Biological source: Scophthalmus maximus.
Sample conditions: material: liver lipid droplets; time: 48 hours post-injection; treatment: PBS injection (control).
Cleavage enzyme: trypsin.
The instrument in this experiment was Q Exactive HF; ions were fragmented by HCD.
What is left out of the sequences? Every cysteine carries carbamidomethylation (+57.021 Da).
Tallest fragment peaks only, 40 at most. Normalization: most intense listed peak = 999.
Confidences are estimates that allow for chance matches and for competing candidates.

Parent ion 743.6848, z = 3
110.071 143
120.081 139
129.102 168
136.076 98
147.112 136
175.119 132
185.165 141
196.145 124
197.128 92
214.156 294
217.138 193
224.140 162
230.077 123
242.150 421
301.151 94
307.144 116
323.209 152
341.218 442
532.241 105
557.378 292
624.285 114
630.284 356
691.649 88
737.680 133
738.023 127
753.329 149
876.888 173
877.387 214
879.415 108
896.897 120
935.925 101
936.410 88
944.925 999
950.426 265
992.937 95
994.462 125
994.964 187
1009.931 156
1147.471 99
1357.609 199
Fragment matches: 147.11 y1; 307.14 y2; 1147.47 y9; 1357.61 y11; 944.93 y16++; 630.28 y16+++; 994.46 y17++; 242.15 b2; 341.22 b3; 129.10 y1-H2O; 935.93 y16-H2O++; 936.41 y16-NH3++; 224.14 b2-H2O; 323.21 b3-H2O; 214.16 a2; 737.68 p-H2O+++; 738.02 p-NH3+++; 197.13 internal VP; 532.24 internal PGTEF; 110.07 immonium H; 120.08 immonium F; 994.96 y17++ isotope
Proposed peptide: QLVPGTEFPLHQENSNMCK
P(correct): 90%
Mods: only the fixed ones | Formula: C95H149N27O31S2 | Theoretical neutral mass: 2228.0354 Da | Share of listed intensity explained: 64% | Cleavages seen: 6 of 18 | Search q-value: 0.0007